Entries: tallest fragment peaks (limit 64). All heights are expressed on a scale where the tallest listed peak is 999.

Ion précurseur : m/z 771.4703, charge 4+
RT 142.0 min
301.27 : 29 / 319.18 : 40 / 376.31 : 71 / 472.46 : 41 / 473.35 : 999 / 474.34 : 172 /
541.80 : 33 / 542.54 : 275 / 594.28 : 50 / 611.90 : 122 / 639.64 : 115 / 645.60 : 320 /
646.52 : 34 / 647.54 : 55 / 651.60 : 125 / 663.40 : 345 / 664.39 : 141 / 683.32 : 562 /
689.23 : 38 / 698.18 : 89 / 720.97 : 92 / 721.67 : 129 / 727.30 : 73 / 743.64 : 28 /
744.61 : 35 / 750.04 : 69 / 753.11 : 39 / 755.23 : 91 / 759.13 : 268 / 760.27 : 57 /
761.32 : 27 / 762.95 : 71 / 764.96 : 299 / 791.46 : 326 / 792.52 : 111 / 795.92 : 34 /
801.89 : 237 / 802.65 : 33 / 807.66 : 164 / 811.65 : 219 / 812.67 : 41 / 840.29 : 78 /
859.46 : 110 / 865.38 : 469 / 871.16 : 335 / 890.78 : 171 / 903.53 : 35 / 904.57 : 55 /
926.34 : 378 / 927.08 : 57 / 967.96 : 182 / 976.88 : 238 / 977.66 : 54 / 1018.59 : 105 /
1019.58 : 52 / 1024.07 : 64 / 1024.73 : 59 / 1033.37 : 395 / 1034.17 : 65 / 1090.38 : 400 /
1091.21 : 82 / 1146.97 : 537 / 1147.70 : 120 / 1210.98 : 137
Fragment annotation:
- y2, 473.35
- b18^2, 1146.97
- b17^2, 1090.38
- b16^2, 1033.37
- b14^2, 926.34
- y3, 663.40
- y4, 791.46
- b6^2, 542.54
- b15^2, 976.88
- b11^2, 811.65
- y2 iso1, 474.34
- b13^2, 890.78
- y3 iso1, 664.39
- b19^2, 1210.98
- y4 iso1, 792.52
- y6, 1018.59
- b10^2, 755.23
- b9^2, 698.18
- b12^2, 840.29
- y1, 376.31
- b8^2, 647.54
- y5, 904.57
- y6 iso1, 1019.58
- a1, 301.27
Likeliest peptide: (tmt)-VINLGK(tmt)PLTNLGTATLNIQW(kyn)PK(tmt)
P(correct): 0.90
Molecular formula: C133[13C]12H243N32[15N]3O37
Explained intensity: 53%
Cleavages seen: 15 of 21
Source protein: Integrin alpha-6 (ITGA6, P23229)
Residues: 875-896

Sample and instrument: Species sampled: Homo sapiens. Conditions of this sample: fraction: 18. The proteins were cleaved with trypsin. MS2 spectra: CID, acquired on Orbitrap Fusion Lumos. Expect fragment mass errors of up to 0.5 m/z.